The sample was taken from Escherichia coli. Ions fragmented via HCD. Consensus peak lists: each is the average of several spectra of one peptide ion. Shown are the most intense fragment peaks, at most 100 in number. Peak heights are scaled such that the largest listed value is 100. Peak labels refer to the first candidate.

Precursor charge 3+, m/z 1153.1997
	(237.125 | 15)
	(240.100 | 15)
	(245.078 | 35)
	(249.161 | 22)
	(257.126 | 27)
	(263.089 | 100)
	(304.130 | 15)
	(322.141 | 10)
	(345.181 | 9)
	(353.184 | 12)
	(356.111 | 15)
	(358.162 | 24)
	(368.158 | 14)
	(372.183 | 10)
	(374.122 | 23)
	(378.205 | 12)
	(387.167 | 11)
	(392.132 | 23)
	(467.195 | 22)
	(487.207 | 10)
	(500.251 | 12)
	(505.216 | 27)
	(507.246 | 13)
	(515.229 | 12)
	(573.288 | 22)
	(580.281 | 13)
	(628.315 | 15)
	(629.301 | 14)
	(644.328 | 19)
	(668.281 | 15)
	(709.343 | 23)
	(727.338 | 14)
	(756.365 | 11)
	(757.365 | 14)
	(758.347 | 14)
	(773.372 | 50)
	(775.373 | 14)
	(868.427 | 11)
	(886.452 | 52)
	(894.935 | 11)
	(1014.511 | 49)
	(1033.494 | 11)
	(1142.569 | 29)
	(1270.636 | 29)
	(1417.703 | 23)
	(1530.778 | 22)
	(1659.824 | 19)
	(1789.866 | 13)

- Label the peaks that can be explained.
  245.08 is y2-H2O, 257.13 is int. QQ, 263.09 is y2, 304.13 is int. GYT-H2O, 322.14 is int. GYT, 345.18 is b3, 358.16 is int. LED, 372.18 is int. LEE, 374.12 is y3-H2O, 378.21 is int. TYL, 392.13 is y3, 487.21 is y4-H2O, 505.22 is y4, 507.25 is int. TYLE, 573.29 is b5, 644.33 is b6, 668.28 is y5, 709.34 is b12++, 773.37 is b7, 886.45 is b8, 894.94 is b15++, 1014.51 is b9, 1142.57 is b10, 1270.64 is b11, 1417.70 is b12, 1530.78 is b13, 1659.82 is b14

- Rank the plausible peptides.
    KTDLDAELQQQFLEEFEAGLYGYTYLEDE (99%)

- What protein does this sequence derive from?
  Biosynthetic arginine decarboxylase (speA, P21170), residues 630 to 658.

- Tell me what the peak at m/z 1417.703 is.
  At m/z 1417.703 the ion is b12, which denotes the first 12 residues (KTDLDAELQQQF), charge 1+.

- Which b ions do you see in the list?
  b3, b5, b6, b7, b8, b9, b10, b11, b12, b13, b14 and b15.

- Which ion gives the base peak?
  The signal at m/z 263.089 corresponds to y2, namely the last 2 residues (DE), charge 1+.